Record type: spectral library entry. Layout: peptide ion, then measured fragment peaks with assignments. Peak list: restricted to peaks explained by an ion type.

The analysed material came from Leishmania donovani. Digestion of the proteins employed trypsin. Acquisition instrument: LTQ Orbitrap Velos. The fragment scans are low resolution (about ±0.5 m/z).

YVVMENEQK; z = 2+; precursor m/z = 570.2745
877.4:999 y_7+;
235.1:558 a_2+;
778.4:544 y_6+;
263.0:420 b_2+;
362.2:202 b_3+;
647.3:148 y_5+;
404.2:48 y_3+;
258.1:43 y_2-NH3+;
848.3:40 b_7-NH3+;
860.4:36 y_7-NH3+
Posterior probability: 0.99

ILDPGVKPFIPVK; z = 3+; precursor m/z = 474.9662
199.2:999 a_2+;
342.3:775 b_3+;
599.1:682 y_11++;
227.2:625 b_2+;
541.6:545 y_10++;
655.5:329 y_12++;
361.3:321 y_10+++;
700.5:290 y_6+;
492.9:259 y_9++;
246.1:232 y_2+;
421.2:201 b_4-H2O+
Posterior probability: 0.95

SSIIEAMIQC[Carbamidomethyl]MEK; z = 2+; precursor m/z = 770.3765
695.3:999 y_5+;
567.2:982 y_4+;
1393.5:750 b_12+;
973.4:670 b_9+;
808.4:668 y_6+;
845.5:632 b_8+;
1010.3:419 y_8+;
939.4:413 y_7+;
288.2:303 b_3+;
1139.6:249 y_9+;
1252.5:222 y_10+;
955.5:217 b_9-H2O+;
1365.8:204 y_11+;
549.1:182 y_4-H2O+;
401.2:161 b_4+;
1234.6:134 y_10-H2O+;
407.2:117 y_3+;
512.3:110 b_5-H2O+;
583.3:105 b_6-H2O+;
714.4:100 b_7-H2O+
Posterior probability: 0.90